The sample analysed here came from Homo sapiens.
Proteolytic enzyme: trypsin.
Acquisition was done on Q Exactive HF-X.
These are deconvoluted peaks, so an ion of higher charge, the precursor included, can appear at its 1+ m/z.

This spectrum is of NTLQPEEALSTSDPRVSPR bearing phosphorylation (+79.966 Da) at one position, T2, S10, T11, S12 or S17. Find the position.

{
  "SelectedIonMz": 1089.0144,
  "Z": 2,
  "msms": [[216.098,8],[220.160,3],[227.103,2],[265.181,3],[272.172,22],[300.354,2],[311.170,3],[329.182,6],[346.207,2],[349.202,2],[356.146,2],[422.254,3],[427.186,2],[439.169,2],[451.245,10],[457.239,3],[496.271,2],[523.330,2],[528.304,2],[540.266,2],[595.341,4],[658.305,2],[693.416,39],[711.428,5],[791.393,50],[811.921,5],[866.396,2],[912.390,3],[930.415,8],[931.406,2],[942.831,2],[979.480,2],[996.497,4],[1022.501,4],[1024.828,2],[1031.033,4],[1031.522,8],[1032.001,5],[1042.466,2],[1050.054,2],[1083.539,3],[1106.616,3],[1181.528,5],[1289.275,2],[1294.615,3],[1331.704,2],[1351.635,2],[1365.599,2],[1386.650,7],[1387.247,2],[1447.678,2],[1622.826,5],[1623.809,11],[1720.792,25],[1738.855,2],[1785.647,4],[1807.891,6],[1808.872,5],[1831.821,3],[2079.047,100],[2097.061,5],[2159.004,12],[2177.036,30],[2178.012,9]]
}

Ion(s) y3+ at 439.169, y6+ at 791.393 and b13+ at 1386.650: match for S17, no match for S12. y3+ at 439.169, y6+ at 791.393 and b13+ at 1386.650 can be explained by S17 but not by T11. With the modification on S17 there is a fit to y3+ at 439.169, y6+ at 791.393 and b13+ at 1386.650; with it on S10 there is not. The site is S17: NTLQPEEALSTSDPRVS[Phospho]PR.

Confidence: secure
Fragment matches:
- 216.10: b2+
- 227.10: internal-PE
- 272.17: y2+
- 311.17: b3-H2O+
- 329.18: b3+
- 356.15: internal-PEE
- 439.17: y3+
- 457.24: b4+
- 540.27: internal-PEEAL
- 693.42: y6-H3PO4+
- 791.39: y6+
- 811.92: y15-H3PO4++
- 866.40: b8-NH3+
- 979.48: b9-NH3+
- 996.50: b9+
- 1032.00: y18++
- 1083.54: b10+
- 1181.53: y10+
- 1294.62: y11+
- 1386.65: b13+
- 1622.83: y15-H3PO4+
- 1720.79: y15+
- 1738.86: b16+
- 1807.89: b17-H3PO4+
- 1831.82: y16-NH3+
- 2177.04: prec+